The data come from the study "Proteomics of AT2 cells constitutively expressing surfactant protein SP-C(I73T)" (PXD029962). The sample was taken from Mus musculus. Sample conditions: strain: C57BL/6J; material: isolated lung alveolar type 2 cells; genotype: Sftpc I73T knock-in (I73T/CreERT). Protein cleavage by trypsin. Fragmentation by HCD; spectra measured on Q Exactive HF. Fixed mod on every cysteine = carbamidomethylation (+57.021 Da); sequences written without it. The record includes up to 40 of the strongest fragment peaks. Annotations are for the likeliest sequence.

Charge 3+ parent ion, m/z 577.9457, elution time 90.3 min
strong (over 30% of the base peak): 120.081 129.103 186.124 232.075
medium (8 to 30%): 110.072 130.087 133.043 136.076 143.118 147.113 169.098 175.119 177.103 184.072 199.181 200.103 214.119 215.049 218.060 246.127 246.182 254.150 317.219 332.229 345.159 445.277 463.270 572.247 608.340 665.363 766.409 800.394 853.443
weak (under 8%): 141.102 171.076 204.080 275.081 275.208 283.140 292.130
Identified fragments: y1 +K (147.113), y2 +V (246.182), y3 +A (317.219), y5 +GA (445.277), y6 +Y (608.340), y7 +G (665.363), y8 +T (766.409), y9 +S (853.443), b2 +AC (232.075), b3 +L (345.159), y1-H2O (129.103), y1-NH3 (130.087), a2 (204.080), int. GAA (200.103), int. GC (218.060), int. GCG (275.081), int. GFS (292.130), F immonium (120.081), C(cam) immonium (133.043), Y immonium (136.076)
Likeliest peptide: ACLIGCGFSTGYGAAVK [secure, 99%]
PTMs: only the fixed ones | Chemical formula: C75H118N20O23S2 | Monoisotopic mass: 1730.8120 Da | Cleavages seen: 10 of 16 | Source protein: All-trans-retinol dehydrogenase [NAD(+)] ADH7 (Adh7, Q64437) | Observed mass: 1730.815 Da | Stretches of unproven order: A1-C2, I4-F8, G13-A14